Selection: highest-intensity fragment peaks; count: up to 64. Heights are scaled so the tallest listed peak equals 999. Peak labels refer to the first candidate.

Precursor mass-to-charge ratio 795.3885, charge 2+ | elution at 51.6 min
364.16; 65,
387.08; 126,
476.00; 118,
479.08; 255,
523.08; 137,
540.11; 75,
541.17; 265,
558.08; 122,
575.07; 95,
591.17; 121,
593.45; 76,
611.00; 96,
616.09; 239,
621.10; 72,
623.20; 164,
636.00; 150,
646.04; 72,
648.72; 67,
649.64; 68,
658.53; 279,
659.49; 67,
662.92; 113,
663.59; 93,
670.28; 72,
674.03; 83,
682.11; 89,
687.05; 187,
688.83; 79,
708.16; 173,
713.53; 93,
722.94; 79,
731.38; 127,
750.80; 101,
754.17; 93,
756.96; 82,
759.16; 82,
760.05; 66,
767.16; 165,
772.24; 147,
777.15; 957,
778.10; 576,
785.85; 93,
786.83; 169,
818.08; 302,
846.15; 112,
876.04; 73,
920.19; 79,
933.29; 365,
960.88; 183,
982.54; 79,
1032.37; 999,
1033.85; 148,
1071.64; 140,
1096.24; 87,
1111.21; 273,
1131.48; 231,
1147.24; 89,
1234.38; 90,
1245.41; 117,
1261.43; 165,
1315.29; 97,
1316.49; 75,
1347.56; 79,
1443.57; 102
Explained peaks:
  479.08 y4
  540.11 b6-H2O
  541.17 b6-NH3
  558.08 b6
  616.09 y5
  623.20 y11^2
  670.28 y6-NH3
  687.05 y6
  708.16 y13^2
  754.17 b8-H2O
  772.24 b8
  818.08 y7
  933.29 y8
  1032.37 y9
  1111.21 b11
  1131.48 y10
  1245.41 y11
  1315.29 b13
  1443.57 b14
Best candidate: SSVANVVDMAHGFQK
Match confidence: confident, 99%
Mods: none | Monoisotopic mass: 1588.7668 Da | Precursor error: -2.7 ppm | Bonds covered: 11 of 14 | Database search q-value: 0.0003 | Neutral mass: 1588.762 Da | Residues whose order the peaks leave open: V3-A4, G12-F13

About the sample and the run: Protease for the digest: trypsin. Instrument: Orbitrap Fusion Lumos; fragmentation: CID. Low-resolution MS/MS; allow 0.5 m/z on fragment masses.